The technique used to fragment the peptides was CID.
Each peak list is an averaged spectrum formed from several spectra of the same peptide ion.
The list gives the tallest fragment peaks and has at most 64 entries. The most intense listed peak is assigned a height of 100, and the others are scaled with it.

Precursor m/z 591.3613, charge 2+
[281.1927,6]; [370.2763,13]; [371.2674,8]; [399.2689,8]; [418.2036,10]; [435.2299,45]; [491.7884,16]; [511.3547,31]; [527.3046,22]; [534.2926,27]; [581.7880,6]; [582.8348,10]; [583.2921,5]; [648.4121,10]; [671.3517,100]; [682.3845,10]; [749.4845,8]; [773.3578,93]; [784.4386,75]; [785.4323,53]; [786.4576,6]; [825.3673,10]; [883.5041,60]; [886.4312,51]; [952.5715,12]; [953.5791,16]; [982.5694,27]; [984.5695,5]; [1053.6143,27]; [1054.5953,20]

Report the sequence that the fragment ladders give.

Precursor m/z 591.3613 at 2+ works out to 1180.708 Da neutral mass.

Take water plus a proton (19.018) as the start and read the y series from the C-terminus:
y ion 435.2299: +416.2121 = a stretch that the mass alone does not identify
y ion 534.2926: +99.0627 = V
y ion 671.3517: +137.0591 = H
y ion 784.4386: +113.0869 = L/I
y ion 883.5041: +99.0655 = V
y ion 982.5694: +99.0653 = V
y ion 1053.6143: +71.0449 = A
Last y ion to MH+: 128.10 = K

For the b series, read from the N-terminus and start from a proton (1.007):
b ion 511.3547: +510.3474 = a stretch that the mass alone does not identify
b ion 648.4121: +137.0574 = H

What the steps support is KAVVLHV[gap 416.2121]; they leave the rest open. I and L are not distinguished.

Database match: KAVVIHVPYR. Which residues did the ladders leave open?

PYR weighs 416.217, for the gap of 416.2121.
The whole peptide comes to 1180.708 Da, against 1180.708 measured.

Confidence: 99%
Interpreted peaks:
281.19: b3-H2O
418.20: y3-NH3
435.23: y3
491.79: y8^2
511.35: b5
527.30: y9^2
534.29: y4
582.83: parent-NH3^2
648.41: b6
671.35: y5
784.44: y6
785.43: y6 isotope
883.50: y7
982.57: y8
1053.61: y9